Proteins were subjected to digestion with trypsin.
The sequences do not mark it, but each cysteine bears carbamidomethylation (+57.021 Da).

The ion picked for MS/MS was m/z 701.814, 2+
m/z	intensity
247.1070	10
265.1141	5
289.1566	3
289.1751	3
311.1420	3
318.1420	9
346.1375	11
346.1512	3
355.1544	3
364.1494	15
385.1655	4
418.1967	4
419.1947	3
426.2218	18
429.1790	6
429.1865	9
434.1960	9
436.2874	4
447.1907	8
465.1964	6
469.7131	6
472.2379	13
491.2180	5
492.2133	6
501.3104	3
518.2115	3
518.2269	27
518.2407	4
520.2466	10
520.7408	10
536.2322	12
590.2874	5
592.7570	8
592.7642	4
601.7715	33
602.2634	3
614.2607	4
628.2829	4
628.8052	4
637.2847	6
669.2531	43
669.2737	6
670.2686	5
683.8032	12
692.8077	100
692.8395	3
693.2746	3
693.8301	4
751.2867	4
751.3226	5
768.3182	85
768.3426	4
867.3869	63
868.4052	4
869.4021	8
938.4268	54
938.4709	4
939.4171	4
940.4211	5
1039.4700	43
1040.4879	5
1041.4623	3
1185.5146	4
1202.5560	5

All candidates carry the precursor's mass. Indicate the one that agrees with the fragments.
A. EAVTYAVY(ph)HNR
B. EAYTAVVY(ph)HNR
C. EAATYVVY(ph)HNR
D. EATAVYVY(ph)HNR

It is B, EAYTAVVY(ph)HNR. The b and y ion matches total 7 for A, 16 for B, 10 for C and 8 for D.

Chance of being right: 99%
Fragment annotation:
precursor-H2O++ 692.8077
y5 768.3182
y6 867.3869
y7 938.4268
y4 669.2531
y8 1039.4700
y9++ 601.7715
b5-H2O 518.2269
y3 426.2218
b3 364.1494
b5 536.2322
b3-H2O 346.1375
y8++ 520.2466
y6++ 434.1960
b4-H2O 447.1907
y10++ 637.2847
y7++ 469.7131
b4 465.1964
y9 1202.5560
y10-H2O++ 628.2829
y5-NH3 751.2867
y9-NH3 1185.5146
y9-H2O++ 592.7642
y2 289.1566